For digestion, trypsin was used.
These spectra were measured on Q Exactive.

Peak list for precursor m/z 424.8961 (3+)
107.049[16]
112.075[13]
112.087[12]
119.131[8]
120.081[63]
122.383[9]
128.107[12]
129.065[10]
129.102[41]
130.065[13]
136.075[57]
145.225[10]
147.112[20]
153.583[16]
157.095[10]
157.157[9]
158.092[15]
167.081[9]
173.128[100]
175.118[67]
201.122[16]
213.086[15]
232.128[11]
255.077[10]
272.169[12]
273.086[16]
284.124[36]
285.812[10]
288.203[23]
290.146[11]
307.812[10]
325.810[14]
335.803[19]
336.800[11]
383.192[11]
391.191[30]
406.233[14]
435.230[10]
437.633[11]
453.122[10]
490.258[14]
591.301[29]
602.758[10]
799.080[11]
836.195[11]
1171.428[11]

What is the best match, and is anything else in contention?
SLPDAVVTVTDR, probability 99%

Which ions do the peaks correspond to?
112.087	imm R-NH3
158.092	y1-NH3+
173.128	a2+
175.118	y1+
201.122	b2+
284.124	PDA internal
290.146	y2+
383.192	PDAV internal
391.191	y3+
490.258	y4+
591.301	y5+